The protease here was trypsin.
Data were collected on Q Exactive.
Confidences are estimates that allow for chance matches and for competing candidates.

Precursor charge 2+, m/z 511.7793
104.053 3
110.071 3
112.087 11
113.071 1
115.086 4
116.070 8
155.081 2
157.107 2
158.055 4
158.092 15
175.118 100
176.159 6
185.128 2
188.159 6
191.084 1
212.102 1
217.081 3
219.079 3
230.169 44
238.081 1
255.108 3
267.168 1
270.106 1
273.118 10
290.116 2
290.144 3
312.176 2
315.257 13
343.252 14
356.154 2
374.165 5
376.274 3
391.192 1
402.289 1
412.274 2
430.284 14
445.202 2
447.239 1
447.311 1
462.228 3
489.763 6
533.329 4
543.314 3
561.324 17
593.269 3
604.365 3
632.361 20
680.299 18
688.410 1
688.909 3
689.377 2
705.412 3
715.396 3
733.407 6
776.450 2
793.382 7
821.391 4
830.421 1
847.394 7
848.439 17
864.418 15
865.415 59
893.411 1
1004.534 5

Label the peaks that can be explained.
y1 +R at 175.12 | y2 +D at 290.14 | y3 +T at 391.19 | y4 +A at 462.23 | y5 +M at 593.27 | y6 +S at 680.30 | b1 +[TMT6plex]-I at 343.25 | b2 +S at 430.28 | b3 +M at 561.32 | b4 +A at 632.36 | b5 +T at 733.41 | b6 +D at 848.44 | y1-H2O at 157.11 | y1-NH3 at 158.09 | y2-NH3 at 273.12 | y3-NH3 at 374.17 | y4-NH3 at 445.20 | b2-H2O at 412.27 | b3-H2O at 543.31 | b5-H2O at 715.40 | b6-H2O at 830.42 | a1 at 315.26 | a2 at 402.29 | a3 at 533.33 | a4 at 604.37 | a5 at 705.41 | internal SM-CO at 191.08 | internal TD at 217.08 | internal SM at 219.08 | internal SMA at 290.12 | M immonium at 104.05 | R-NH3 immonium at 112.09 | tag ion at 230.17

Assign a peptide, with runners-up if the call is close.
  [TMT6plex]-ISMATDR: secure, 99%

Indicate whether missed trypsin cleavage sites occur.
Zero missed sites.

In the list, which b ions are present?
b1, b2, b3, b4, b5 and b6.

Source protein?
G-protein coupled receptors family 3 profile domain-containing protein (NEMVEDRAFT_v1g200922, A7RR90), residues 117 to 123.

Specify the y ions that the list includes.
y1, y2, y3, y4, y5 and y6.